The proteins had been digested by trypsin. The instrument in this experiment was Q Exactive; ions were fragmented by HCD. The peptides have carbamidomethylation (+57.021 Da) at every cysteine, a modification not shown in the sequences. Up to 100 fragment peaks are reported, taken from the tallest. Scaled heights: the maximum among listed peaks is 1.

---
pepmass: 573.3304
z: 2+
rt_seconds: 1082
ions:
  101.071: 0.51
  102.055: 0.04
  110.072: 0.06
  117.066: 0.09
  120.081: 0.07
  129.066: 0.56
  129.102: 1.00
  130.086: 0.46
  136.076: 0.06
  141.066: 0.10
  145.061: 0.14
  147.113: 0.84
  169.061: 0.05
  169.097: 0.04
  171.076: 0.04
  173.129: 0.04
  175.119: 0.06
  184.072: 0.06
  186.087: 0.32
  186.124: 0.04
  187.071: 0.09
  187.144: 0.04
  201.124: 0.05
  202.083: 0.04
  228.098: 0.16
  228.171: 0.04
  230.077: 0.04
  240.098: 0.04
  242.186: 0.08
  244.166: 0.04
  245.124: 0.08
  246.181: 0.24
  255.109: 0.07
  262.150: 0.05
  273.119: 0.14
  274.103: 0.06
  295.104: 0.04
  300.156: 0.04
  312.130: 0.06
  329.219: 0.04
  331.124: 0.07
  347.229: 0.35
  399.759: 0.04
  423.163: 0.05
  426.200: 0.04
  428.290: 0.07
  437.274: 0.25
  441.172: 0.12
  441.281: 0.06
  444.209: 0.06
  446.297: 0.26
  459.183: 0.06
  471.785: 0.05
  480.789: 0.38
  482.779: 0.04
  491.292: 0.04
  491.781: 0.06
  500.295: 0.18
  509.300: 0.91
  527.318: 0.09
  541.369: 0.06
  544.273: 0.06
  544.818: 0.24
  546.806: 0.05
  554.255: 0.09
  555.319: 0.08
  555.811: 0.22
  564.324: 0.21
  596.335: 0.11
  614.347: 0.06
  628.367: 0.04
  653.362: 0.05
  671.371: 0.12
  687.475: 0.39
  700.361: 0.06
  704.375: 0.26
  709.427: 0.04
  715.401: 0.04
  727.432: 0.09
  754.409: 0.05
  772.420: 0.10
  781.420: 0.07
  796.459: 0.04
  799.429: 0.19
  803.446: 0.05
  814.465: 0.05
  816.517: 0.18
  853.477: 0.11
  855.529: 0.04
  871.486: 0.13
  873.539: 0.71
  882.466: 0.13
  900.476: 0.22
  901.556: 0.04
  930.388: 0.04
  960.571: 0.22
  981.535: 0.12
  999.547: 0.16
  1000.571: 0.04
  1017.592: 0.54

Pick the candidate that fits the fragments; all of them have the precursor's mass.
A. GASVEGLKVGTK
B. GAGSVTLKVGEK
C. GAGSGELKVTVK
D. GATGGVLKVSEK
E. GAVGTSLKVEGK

Answer: C (GAGSGELKVTVK). Series b and y, matched ions: 7 for A, 12 for B, 21 for C, 6 for D and 6 for E.

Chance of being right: 99%
Labelled peaks: a2 101.071, immonium E 102.055, internal GS-CO 117.066, b2 129.066, y1-H2O 129.102, y1-NH3 130.086, internal GS 145.061, y1 147.113, internal GE-H2O 169.061, internal VT-CO 173.129, internal GSG-H2O 184.072, b3 186.087, internal GE 187.071, internal VT 201.124, internal GSG 202.083, y2-H2O 228.171, internal LK 242.186, a4 245.124, y2 246.181, b4-H2O 255.109, b4 273.119, internal SGE 274.103, internal GEL 300.156, b5-H2O 312.130, y3-H2O 329.219, internal GSGE 331.124, y3 347.229, y7-H2O++ 399.759, y4-H2O 428.290, y8++ 437.274, b6-H2O 441.172, y4 446.297, b6 459.183, y9-H2O++ 471.785, y9++ 480.789, y10-H2O++ 500.295, y10++ 509.300, y11++ 544.818, b7-H2O 554.255, prec-H2O++ 564.324, y6 687.475, b8 700.361, b9-H2O 781.420, b9 799.429, y7 816.517, y8-H2O 855.529, y8 873.539, b10-H2O 882.466, b10 900.476, y9 960.571, b11-H2O 981.535, b11 999.547, y10-NH3 1000.571, y10 1017.592